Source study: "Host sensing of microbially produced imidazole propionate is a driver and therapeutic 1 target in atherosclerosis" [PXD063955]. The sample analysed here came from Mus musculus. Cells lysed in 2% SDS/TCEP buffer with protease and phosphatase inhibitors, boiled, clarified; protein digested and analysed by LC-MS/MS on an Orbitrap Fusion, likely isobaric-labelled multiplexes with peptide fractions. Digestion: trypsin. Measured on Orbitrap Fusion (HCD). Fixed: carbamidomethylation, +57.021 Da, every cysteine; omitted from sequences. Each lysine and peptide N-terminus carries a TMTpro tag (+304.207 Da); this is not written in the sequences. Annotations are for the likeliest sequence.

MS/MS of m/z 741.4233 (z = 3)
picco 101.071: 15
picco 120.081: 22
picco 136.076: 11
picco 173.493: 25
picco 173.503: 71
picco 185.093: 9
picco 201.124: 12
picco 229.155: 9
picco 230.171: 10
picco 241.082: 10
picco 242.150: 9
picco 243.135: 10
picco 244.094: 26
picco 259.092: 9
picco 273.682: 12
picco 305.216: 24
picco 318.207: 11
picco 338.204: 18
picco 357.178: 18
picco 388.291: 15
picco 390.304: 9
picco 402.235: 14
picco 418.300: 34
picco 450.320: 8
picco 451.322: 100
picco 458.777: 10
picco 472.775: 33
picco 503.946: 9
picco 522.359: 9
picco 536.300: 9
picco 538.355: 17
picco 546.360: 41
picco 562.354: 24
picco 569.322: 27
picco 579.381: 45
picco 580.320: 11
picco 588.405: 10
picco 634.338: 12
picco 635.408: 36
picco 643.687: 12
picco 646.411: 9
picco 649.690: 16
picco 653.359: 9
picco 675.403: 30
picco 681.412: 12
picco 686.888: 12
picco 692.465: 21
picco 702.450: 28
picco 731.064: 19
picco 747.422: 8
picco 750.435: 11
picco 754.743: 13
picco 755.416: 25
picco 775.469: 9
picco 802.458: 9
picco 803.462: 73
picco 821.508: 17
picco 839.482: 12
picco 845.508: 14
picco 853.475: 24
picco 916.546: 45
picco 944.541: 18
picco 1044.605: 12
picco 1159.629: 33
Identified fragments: 451.322 y1 +K, 579.381 y2 +Q, 692.465 y3 +L, 821.508 y4 +E, 418.300 b1 +L, 546.360 b2 +Q, 675.403 b3 +E, 803.462 b4 +Q, 916.546 b5 +L, 1044.605 b6 +Q, 1159.629 b7 +D, 562.354 y2-NH3, 390.304 a1, 775.469 a4, 357.178 int(LQD), 101.071 imm. Q, 305.216 whole tag
Suggested sequence: LQEQLQDLEELQK (0.99)
Molecular formula: C85[13C]14H166N20[15N]4O32
Theoretical neutral mass: 2221.2451 Da
Explained intensity: 42%
From protein: Nuclear mitotic apparatus protein 1 (Numa1, E9Q7G0)
Organism: Mus musculus
Residues whose order the peaks leave open: L8-E9